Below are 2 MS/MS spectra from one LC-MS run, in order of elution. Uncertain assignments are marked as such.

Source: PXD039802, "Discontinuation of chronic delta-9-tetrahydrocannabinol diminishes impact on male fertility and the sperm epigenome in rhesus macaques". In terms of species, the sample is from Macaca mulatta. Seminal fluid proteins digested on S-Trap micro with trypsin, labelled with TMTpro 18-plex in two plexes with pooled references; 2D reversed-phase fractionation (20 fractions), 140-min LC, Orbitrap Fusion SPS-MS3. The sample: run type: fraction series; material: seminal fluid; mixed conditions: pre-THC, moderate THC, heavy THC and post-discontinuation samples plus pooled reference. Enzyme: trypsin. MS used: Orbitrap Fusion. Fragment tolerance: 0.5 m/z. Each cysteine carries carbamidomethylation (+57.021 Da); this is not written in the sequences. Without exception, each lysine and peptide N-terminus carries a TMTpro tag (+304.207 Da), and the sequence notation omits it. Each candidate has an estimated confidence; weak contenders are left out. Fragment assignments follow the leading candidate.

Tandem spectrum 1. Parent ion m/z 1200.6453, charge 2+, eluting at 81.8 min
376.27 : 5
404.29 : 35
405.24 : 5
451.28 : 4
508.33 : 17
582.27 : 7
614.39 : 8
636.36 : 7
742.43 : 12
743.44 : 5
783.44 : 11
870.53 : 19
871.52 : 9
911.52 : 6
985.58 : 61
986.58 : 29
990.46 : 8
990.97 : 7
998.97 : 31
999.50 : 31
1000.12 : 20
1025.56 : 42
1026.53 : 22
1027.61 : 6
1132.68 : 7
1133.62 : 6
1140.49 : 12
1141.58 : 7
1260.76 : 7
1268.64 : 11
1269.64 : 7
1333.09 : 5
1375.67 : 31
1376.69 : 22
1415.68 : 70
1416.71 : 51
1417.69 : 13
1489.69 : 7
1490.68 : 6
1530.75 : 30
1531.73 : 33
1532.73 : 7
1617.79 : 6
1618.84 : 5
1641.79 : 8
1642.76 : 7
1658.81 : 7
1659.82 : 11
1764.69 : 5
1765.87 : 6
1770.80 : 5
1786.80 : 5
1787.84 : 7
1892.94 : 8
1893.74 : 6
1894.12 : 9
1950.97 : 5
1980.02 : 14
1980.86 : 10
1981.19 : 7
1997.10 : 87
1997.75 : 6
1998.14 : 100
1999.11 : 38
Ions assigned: a1 376.27, b1 404.29, b1 isotope 405.24, y1 451.28, y2 508.33, b3 614.39, y3 636.36, b4 742.43, b4 isotope 743.44, y4 783.44, b5 870.53, b5 isotope 871.52, y5 911.52, b6 985.58, b6 isotope 986.58, y14^2 999.50, y6 1025.56, y6 isotope 1026.53, b7 1132.68, b7 isotope 1133.62, y7 1140.49, y7 isotope 1141.58, b8 1260.76, y8 1268.64, y8 isotope 1269.64, b9 1375.67, b9 isotope 1376.69, y9 1415.68, y9 isotope 1416.71, b10 1489.69, b10 isotope 1490.68, y10 1530.75, y10 isotope 1531.73, b11 1617.79, b11 isotope 1618.84, y11-NH3 1641.79, y11-NH3 isotope 1642.76, y11 1658.81, y12 1786.80, y12 isotope 1787.84, b13 1892.94, b13 isotope 1893.74, y14-NH3 1980.02, y14-NH3 isotope 1980.86, y14 1997.10
Candidate: VPLQQN(+0.98)FQDNQFQGK 0.99
Mods: deamidation on N6 | Elemental formula: C95[13C]14H168N24[15N]4O32 | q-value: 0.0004 | Order taken from the database: P2-L3

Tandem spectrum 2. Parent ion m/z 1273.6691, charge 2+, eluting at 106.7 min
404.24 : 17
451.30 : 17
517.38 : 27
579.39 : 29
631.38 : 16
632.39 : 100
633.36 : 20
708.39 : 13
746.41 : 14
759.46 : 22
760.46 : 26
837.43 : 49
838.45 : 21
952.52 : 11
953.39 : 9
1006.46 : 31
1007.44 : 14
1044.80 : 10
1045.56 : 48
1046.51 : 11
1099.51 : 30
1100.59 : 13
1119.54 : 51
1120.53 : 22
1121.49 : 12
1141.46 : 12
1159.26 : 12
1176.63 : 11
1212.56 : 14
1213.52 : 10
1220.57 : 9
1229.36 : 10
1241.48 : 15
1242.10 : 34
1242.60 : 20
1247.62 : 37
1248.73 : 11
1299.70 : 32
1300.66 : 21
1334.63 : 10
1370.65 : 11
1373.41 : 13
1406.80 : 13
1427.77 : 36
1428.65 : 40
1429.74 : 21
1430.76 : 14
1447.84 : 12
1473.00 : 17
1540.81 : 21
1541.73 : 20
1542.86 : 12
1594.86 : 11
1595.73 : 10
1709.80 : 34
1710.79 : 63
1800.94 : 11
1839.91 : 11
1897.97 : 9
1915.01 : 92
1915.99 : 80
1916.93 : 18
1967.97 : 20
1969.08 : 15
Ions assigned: b1 404.24, y1 451.30, b2 517.38, y3 579.39, b3 632.39, b3 isotope 633.36, y4 708.39, b4 746.41, y5 837.43, y5 isotope 838.45, y6 952.52, b6 1006.46, b6 isotope 1007.44, y7 1099.51, y7 isotope 1100.59, b7 1119.54, b7 isotope 1120.53, b8 1176.63, y8 1212.56, y8 isotope 1213.52, b9 1247.62, b9 isotope 1248.73, y9 1299.70, y9 isotope 1300.66, b10 1334.63, y10 1370.65, y11 1427.77, y11 isotope 1428.65, b11 1447.84, y12 1540.81, y12 isotope 1541.73, b12 1594.86, b12 isotope 1595.73, b13 1709.80, y14 1800.94, y15-NH3 1897.97, y15 1915.01, y15 isotope 1915.99, b15 1967.97, b15 isotope 1969.08
Candidate: VLN(+0.98)NMEIGASLFDEEGAK 0.60 / VLNN(+0.98)MEIGASLFDEEGAK 0.35
Positional isomers that this scan does not fully resolve.